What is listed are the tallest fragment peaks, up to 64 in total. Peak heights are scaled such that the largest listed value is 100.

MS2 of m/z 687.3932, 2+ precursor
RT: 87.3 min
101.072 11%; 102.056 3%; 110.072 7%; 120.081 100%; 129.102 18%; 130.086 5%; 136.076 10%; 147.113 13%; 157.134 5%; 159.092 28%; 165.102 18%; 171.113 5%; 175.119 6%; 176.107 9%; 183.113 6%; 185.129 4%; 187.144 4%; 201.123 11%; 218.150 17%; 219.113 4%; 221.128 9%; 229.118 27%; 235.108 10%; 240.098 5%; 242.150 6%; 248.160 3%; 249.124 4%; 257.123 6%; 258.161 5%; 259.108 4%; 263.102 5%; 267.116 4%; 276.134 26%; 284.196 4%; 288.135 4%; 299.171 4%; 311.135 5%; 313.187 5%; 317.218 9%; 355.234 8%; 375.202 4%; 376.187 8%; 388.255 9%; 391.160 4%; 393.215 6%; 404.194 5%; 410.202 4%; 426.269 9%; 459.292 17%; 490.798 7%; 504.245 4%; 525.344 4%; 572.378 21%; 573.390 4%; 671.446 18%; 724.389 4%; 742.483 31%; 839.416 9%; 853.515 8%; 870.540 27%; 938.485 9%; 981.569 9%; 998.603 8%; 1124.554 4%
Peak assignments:
ion	m/z
imm. Q	101.072
imm. F	120.081
y1-H2O	129.102
y1-NH3	130.086
y1	147.113
internal-IA-CO	157.134
internal-AV	171.113
internal-IA	185.129
a2	201.123
y2	218.150
b2	229.118
internal-DF-CO	235.108
internal-AAV	242.150
internal-QQ	257.123
internal-DF	263.102
internal-FQ	276.134
internal-AVI	284.196
internal-QAV	299.171
internal-AAVA	313.187
y3	317.218
internal-AVIA	355.234
b3	376.187
y4	388.255
internal-DFQ	391.160
internal-FQQ	404.194
y5	459.292
b4	504.245
y6	572.378
y7	671.446
y8	742.483
y9-NH3	853.515
y9	870.540
y10-NH3	981.569
y10	998.603
Candidates:
1) LDFQQAVIAAVAK (confidence 99%)
Mods: none
Monoisotopic mass: 1372.7715 Da
Cleavages seen: 11 of 12
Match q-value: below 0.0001
From protein: Peptidase M14 domain-containing protein (MXAN_5214, Q1D1V7)
Position in protein: 214-226
Species: Myxococcus xanthus
Neutral mass: 1372.772 Da
Order not fixed by the main ion series: L1-D2

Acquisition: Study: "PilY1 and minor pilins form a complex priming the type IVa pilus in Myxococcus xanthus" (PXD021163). Organism(s): Myxococcus xanthus DK 1622. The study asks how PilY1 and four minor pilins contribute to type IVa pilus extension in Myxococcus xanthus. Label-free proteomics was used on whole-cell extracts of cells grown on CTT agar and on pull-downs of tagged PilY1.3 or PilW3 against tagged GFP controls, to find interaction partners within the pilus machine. Recorded for this sample: strain: DK1622 derivative. Protein cleavage by trypsin. For these measurements the instrument was Q Exactive.